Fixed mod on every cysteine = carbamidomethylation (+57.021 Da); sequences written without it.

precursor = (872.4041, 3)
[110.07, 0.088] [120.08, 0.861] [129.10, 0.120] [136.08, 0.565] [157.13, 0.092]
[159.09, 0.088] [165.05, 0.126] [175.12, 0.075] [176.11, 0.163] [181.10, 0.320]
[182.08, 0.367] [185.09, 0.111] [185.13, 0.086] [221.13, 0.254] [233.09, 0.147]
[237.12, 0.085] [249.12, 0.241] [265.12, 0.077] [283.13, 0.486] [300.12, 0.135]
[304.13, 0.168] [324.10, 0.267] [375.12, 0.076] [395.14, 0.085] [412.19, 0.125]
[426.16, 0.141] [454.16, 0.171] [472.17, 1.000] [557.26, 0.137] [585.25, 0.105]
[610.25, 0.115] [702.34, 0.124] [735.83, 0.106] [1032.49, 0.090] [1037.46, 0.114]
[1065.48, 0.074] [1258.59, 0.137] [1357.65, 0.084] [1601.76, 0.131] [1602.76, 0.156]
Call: YCAGWADKIHGQTIPSDGDIFTY
Confidence: 90%
Alternatives: none
Modified residues: only the fixed ones
Theoretical neutral mass: 2614.1798 Da
Precursor mass error: +4.1 ppm
Explained intensity: 67%
Bonds covered: 6 of 22
Neutral mass: 2614.190 Da
Fragment assignments:
182.08 → y1+ +Y
283.13 → y2+ +T
324.10 → b2+ +YC
395.14 → b3+ +A
1065.48 → b9+
1601.76 → b14+
265.12 → y2-H2O+
412.19 → y3-H2O+
735.83 → b13-H2O++
185.09 → int(PS)
221.13 → int(FT-CO)
249.12 → int(FT)
300.12 → int(PSD)
375.12 → int(SDGD)
472.17 → int(PSDGD)
110.07 → immonium H
120.08 → immonium F
136.08 → immonium Y
159.09 → immonium W
1602.76 → b14+ M+1

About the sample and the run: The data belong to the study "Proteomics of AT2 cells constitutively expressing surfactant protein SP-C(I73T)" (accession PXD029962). The sample was taken from Mus musculus. The peptides come from proteins digested with trypsin. How were the spectra acquired? On Q Exactive HF, using HCD.